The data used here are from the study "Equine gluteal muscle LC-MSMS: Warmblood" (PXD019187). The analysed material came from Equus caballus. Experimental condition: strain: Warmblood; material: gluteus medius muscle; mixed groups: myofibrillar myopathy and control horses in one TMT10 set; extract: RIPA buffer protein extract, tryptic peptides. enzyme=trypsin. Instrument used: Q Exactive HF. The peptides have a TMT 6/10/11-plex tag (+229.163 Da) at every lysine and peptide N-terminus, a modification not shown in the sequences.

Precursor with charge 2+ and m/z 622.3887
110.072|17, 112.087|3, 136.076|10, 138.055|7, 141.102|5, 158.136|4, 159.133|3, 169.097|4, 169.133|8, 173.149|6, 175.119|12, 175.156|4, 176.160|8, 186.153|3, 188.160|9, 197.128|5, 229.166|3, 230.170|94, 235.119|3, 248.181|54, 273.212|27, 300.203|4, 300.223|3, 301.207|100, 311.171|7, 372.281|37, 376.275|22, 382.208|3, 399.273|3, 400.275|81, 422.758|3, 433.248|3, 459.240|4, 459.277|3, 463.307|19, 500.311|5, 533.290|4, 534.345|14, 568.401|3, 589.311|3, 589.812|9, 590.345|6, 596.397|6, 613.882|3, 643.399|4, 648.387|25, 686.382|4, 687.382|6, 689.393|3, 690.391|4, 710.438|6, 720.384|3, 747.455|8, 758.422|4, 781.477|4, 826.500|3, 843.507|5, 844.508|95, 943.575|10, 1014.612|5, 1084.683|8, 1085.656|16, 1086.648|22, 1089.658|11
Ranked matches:
- AVPVNASK (99%)
Calculated monoisotopic mass: 1242.7702 Da
Mass error: -5.9 ppm
Explained intensity: 66%
Backbone bonds with an ion: 7 of 7
Residues whose order the peaks leave open: none
Peaks accounted for: internal VP-CO at 169.133; internal VP at 197.128; intact tag at 230.170; a1 at 273.212; b1 at 301.207; internal PVN at 311.171; a2 at 372.281; y1 at 376.275; internal PVNA at 382.208; b2 at 400.275; y6 2+ at 422.758; y2 at 463.307; y3 at 534.345; a4 at 568.401; b4 at 596.397; precursor-NH3 2+ at 613.882; y4 at 648.387; b5 at 710.438; y5 at 747.455; b6 at 781.477; y6-H2O at 826.500; y6 at 844.508; y7 at 943.575